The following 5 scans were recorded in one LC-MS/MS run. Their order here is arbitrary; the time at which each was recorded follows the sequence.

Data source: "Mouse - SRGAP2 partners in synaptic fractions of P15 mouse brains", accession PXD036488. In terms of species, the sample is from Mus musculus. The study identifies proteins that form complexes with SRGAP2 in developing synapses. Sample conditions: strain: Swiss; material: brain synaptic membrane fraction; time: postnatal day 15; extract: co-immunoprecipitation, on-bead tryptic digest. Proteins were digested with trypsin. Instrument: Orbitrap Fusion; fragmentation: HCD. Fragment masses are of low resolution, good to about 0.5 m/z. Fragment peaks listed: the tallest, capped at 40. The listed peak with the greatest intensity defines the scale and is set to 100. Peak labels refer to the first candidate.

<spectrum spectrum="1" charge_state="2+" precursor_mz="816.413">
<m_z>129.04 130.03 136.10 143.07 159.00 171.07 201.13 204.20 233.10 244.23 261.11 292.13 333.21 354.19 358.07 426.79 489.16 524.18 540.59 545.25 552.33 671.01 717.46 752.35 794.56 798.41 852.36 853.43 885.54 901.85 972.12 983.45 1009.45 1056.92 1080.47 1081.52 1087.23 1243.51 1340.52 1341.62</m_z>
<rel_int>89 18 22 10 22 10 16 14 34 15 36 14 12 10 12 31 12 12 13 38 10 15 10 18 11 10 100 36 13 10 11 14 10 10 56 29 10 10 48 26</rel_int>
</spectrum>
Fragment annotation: 852.36 is y8; 129.04 is y1-H2O; 1080.47 is y10; 1340.52 is y12; 545.25 is y5; 853.43 is y8 M+1; 426.79 is y8^2; 1081.52 is y10 M+1; 1341.62 is y12 M+1; 136.10 is Imm-Y; 752.35 is a6 or y13^2; 671.01 is y12^2; 292.13 is b2; 983.45 is y9; 204.20 is y2; 333.21 is y3; 524.18 is a4; 1243.51 is y11; 552.33 is b4
Proposed peptide: KYPYPMPPLPDEGK
Match probability: 0.99
Elution time: 46.5 minutes

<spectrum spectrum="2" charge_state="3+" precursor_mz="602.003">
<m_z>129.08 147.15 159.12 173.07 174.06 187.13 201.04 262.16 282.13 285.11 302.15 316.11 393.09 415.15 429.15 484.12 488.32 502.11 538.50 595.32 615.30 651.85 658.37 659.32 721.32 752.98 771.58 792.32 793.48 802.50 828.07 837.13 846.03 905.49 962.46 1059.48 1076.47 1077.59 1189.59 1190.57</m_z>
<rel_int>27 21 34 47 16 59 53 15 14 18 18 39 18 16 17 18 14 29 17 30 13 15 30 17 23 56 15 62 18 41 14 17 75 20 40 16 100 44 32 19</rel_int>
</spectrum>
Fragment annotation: 1076.47 is y10; 846.03 is y16^2; 792.32 is y7; 752.98 is y14^2; 201.04 is b2; 173.07 is a2; 1077.59 is y10 M+1; 802.50 is y15^2; 962.46 is y9; 1189.59 is y11; 595.32 is y11^2; 502.11 is b5; 129.08 is y1-H2O; 721.32 is y6; 147.15 is y1; 905.49 is y8; 1190.57 is y11 M+1; 484.12 is b5-H2O; 393.09 is y3; 793.48 is y7 M+1; 1059.48 is y10-NH3; 262.16 is y2; 651.85 is y12^2; 282.13 is b3-H2O; 615.30 is b6
Proposed peptide: ISVSDLINGIASLKMDK
Match probability: 0.99
Elution time: 99.2 minutes

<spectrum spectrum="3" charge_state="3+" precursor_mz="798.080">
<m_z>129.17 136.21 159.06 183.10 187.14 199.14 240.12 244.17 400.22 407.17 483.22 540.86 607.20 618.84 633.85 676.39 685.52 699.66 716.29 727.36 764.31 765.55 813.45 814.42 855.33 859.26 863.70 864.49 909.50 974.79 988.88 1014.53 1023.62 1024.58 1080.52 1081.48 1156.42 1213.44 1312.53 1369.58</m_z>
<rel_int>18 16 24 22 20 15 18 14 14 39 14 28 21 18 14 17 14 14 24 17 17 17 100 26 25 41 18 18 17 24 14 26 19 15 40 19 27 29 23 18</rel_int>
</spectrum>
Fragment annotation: 813.45 is y8; 1080.52 is y11; 407.17 is y8^2 or y13-H2O^3; 1213.44 is b10; 540.86 is y11^2; 1156.42 is b9; 814.42 is y8 M+1; 855.33 is b7; 159.06 is Imm-W; 716.29 is y7; 1312.53 is b11; 607.20 is b10^2; 1023.62 is y10; 1081.48 is y11 M+1; 1369.58 is b12; 240.12 is b2-H2O; 618.84 is y13^2; 909.50 is y9-NH3; 676.39 is y14^2 or b12-H2O^2; 727.36 is b6; 1024.58 is y10 M+1; 244.17 is y2; 685.52 is b12^2; 483.22 is b4
Proposed peptide: RTPQEDQWDGVGPIPGLSKSPK
Match probability: 0.99
Elution time: 42.2 minutes

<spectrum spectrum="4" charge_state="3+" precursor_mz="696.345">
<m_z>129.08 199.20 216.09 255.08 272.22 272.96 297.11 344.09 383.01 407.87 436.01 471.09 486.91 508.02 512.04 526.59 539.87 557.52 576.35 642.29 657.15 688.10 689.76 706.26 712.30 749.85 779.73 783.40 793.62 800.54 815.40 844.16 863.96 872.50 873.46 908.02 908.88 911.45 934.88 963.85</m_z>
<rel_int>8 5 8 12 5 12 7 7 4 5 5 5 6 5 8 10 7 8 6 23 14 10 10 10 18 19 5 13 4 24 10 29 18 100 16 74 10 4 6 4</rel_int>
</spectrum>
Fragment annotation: 872.50 is y16^2; 908.02 is y17^2; 844.16 is y15^2; 800.54 is y14^2; 642.29 is y11^2; 749.85 is y13^2; 712.30 is y6; 783.40 is y7; 255.08 is b3-H2O; 272.96 is b3; 706.26 is y12^2; 688.10 is b14^2; 512.04 is y4; 344.09 is b4; 383.01 is b5-H2O; 911.45 is y8
Proposed peptide: GSQAGSTSQRESQASLTVHR
Match probability: 0.99
Elution time: 7.8 minutes

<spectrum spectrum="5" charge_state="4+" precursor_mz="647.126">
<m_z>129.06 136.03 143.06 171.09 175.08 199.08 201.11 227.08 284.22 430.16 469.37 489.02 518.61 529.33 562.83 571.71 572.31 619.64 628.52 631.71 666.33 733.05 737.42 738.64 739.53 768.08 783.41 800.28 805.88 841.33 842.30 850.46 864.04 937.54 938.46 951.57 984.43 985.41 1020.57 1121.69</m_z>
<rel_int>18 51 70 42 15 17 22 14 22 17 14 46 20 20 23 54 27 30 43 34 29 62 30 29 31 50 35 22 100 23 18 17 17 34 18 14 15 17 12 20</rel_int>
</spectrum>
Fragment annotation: 805.88 is y23^3; 143.06 is a2; 733.05 is y14^2; 768.08 is y22^3; 489.02 is y14^3; 171.09 is b2; 783.41 is y15^2; 937.54 is y9; 737.42 is y7 or b7; 619.64 is y12^2; 666.33 is y6; 284.22 is b3; 1121.69 is b11; 529.33 is y5; 938.46 is y9 M+1; 430.16 is y4; 850.46 is y8; 175.08 is y1; 951.57 is b19-H2O^2; 469.37 is y9^2
Proposed peptide: AVLSPIRGLLTPESDVSIAHVLAAR
Match probability: 0.99
Elution time: 81.2 minutes